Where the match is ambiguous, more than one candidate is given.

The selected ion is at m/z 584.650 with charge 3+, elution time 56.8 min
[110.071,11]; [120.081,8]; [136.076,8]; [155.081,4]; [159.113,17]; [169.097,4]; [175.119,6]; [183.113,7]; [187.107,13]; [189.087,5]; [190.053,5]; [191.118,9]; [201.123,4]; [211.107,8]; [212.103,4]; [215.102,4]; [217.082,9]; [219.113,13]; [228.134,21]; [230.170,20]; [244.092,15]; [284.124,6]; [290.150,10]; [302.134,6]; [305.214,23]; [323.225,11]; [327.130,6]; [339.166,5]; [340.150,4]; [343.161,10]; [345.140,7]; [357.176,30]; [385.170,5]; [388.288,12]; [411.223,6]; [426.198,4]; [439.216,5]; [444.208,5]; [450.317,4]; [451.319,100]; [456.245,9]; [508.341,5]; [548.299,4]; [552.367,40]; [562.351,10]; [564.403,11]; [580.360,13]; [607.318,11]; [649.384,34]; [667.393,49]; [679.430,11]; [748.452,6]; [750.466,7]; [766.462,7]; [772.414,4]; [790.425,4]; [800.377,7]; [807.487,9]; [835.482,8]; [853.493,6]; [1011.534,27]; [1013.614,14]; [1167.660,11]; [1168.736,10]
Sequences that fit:
#1 INEVQTDVSVDTK(+304.21)	0.99
Mods: a TMTpro tag on K13 | Monoisotopic mass: 1750.9273 Da | Share of listed intensity explained: 61% | Backbone bonds with an ion: 9 of 12 | From protein: Twinfilin-1 (Twf1, Q91YR1) | Neutral mass: 1750.928 Da | Residues the ladder does not order: I1-N2, Q5-D7
Interpreted peaks: internal VS-CO (159.113) | internal VS-H2O (169.097) | internal VS (187.107) | internal TD-CO (189.087) | b2-NH3 (211.107) | internal DV (215.102) | internal TD (217.082) | b2 (228.134) | internal NE (244.092) | internal DVS-H2O (284.124) | internal DVS (302.134) | cleaved tag (305.214) | internal QTD-H2O (327.130) | b3-H2O (339.166) | b3-NH3 (340.150) | internal NEV (343.161) | internal QTD (345.140) | b3 (357.176) | b4-NH3 (439.216) | internal VQTD (444.208) | y1 (451.319) | b4 (456.245) | y2 (552.367) | y3-H2O (649.384) | y3 (667.393) | y4-H2O (748.452) | y4 (766.462) | b7 (800.377) | y5-H2O (835.482) | y5 (853.493)

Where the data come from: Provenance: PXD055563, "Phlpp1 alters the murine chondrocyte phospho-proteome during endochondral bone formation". Sample from Mus musculus. Experimental condition: material: chondrocytes; extract: total protein (unenriched); fraction: 09. Protease used: trypsin. The spectra were recorded on Orbitrap Fusion Lumos.